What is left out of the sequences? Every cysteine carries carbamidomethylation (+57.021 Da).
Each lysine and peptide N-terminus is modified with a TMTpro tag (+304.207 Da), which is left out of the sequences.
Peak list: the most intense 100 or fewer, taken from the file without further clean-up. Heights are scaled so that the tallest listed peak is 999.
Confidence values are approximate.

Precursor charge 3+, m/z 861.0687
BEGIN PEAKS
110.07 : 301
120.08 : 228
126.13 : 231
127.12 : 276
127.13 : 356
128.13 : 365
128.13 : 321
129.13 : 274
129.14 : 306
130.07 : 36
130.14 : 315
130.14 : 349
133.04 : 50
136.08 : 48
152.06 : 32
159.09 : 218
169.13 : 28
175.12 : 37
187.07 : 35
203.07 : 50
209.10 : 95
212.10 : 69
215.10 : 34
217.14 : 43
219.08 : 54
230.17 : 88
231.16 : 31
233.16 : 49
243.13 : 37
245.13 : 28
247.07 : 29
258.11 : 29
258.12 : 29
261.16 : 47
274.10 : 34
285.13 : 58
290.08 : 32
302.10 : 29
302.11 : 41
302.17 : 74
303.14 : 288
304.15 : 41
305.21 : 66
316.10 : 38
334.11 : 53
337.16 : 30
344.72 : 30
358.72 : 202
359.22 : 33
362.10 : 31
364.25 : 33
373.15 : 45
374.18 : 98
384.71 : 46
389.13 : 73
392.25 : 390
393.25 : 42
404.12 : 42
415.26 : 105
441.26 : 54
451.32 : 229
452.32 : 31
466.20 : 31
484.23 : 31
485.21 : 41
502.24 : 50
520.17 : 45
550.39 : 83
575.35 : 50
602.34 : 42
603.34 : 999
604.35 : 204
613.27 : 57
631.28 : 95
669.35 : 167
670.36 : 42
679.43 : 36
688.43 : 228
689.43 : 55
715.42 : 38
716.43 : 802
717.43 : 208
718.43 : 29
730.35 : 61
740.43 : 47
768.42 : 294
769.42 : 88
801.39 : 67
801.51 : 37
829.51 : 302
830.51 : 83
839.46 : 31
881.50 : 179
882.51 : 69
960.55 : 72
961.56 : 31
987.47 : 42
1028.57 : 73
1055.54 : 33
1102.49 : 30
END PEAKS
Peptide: SPNIIMSDADMDWAVEQAHF
Match confidence: 99%
Other candidates: none found
Modifications: only the fixed ones; Molecular formula: C107[13C]7H170N26[15N]2O36S2; Theoretical neutral mass: 2580.1950 Da; Precursor error: -4.1 ppm; Share of listed intensity explained: 77%; Bond coverage: 13 of 19; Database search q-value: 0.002; Protein match: Aldehyde dehydrogenase, mitochondrial (ALDH2, P05091); Taxon: Homo sapiens; Measured neutral mass: 2580.184 Da; Cleavage: one end was not made by the enzyme; Residues the ladder does not order: P2-N3, S7-M11, H19-F20
Peak identities: b3 603.34 | b4 716.43 | b1 392.25 | tag reporter 128.13 | tag reporter 127.13 | tag reporter 130.14 | tag reporter 128.13 | tag reporter 130.14 | tag reporter 129.14 | b5 829.51 | immonium H 110.07 | y2 303.14 | tag reporter 127.12 | tag reporter 129.13 | tag reporter 126.13 | a4 688.43 | immonium F 120.08 | immonium W 159.09 | b4 iso1 717.43 | b3 iso1 604.35 | y3 374.18 | y5 631.28 | internal-AH 209.10 | b5 iso1 830.51 | internal-SDAD 389.13 | b6 960.55 | internal-PN 212.10 | y7 801.39 | whole tag 305.21 | y6 730.35 | y2-H2O 285.13 | y5-H2O 613.27 | a4 iso1 689.43 | internal-MS 219.08 | internal-MSD 334.11 | a3 575.35 | internal-SD 203.07 | y4 502.24 | internal-DWA 373.15 | internal-IM-CO 217.14 | b1 iso1 393.25 | y8 987.47 | y4-NH3 485.21 | internal-DW 302.11 | y2 iso1 304.15 | internal-MSD-H2O 316.10 | a5 801.51 | internal-DA 187.07 | internal-SDA 274.10 | a1 364.25 | internal-EQAH 466.20 | b6 iso1 961.56 | internal-DMD 362.10 | y4-H2O 484.23 | internal-QAH 337.16 | y9 1102.49 | internal-DAD 302.10 | b4 iso2 718.43 | internal-DM 247.07 | internal-WA 258.12 | internal-EQ 258.11 | internal-IM 245.13

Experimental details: Organism: Homo sapiens. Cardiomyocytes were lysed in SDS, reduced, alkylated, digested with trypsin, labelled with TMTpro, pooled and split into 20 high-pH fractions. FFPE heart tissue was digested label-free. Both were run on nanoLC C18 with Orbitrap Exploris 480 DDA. The sample was digested using trypsin. The mass spectrometer used was Orbitrap Exploris 480, with HCD as the fragmentation method.